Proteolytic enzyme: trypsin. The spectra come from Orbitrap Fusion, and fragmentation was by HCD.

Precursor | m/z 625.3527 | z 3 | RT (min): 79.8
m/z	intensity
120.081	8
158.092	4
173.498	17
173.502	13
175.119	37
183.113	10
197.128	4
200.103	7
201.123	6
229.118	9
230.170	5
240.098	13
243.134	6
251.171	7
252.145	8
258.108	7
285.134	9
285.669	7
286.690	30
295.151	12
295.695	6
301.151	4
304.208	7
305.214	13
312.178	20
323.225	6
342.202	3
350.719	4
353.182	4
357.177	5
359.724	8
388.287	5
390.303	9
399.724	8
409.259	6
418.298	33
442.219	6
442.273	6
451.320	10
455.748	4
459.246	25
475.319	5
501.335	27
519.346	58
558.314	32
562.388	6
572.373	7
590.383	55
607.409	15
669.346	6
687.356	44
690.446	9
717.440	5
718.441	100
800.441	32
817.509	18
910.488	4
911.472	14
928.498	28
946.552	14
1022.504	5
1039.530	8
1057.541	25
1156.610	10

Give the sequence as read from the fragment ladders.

Taking the precursor at m/z 625.3527 with its charge of 3+, we get a neutral mass of 1873.036 Da.

y ions in order from the C-terminus, measured from water plus a proton (19.018):
y1 175.119: +156.101 = R
y2 312.178: +137.059 = H
y3 459.246: +147.068 = F
y4 558.314: +99.068 = V
y5 687.356: +129.042 = E
y6 800.441: +113.085 = L/I
y7 928.498: +128.057 = Q
y8 1057.541: +129.043 = E
y9 1156.610: +99.069 = V
Gap between the last y ion and the whole peptide (MH+): 717.43 = a gap, left open

b ions in order from the N-terminus, measured from a proton (1.007):
b1 418.298: +417.291 = L/I with the terminal +304.21
b2 519.346: +101.048 = T
b3 590.383: +71.037 = A
b4 718.441: +128.058 = Q
b5 817.509: +99.068 = V
b6 946.552: +129.043 = E

Spectrum assigned to (tmtpro)-LTAQVEQLEVFHR (calc. 1873.038 Da). The mass differences alone cannot distinguish L from I.

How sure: high
Marked peaks:
- 120.081: immonium F
- 158.092: y1-NH3
- 175.119: y1
- 200.103: int. AQ
- 201.123: int. VE-CO
- 229.118: int. VE
- 240.098: int. EQ-H2O
- 243.134: int. LE
- 258.108: int. EQ
- 285.134: int. FH
- 295.151: y2-NH3
- 301.151: int. TAQ
- 305.214: tag ion
- 312.178: y2
- 342.202: int. LEV
- 357.177: int. QVE
- 390.303: a1
- 418.298: b1
- 442.219: y3-NH3
- 455.748: y7-H2O²⁺
- 459.246: y3
- 501.335: b2-H2O
- 519.346: b2
- 558.314: y4
- 562.388: a3
- 572.373: b3-H2O
- 590.383: b3
- 669.346: y5-H2O
- 687.356: y5
- 690.446: a4
- 718.441: b4
- 800.441: y6
- 817.509: b5
- 910.488: y7-H2O
- 911.472: y7-NH3
- 928.498: y7
- 946.552: b6
- 1039.530: y8-H2O
- 1057.541: y8
- 1156.610: y9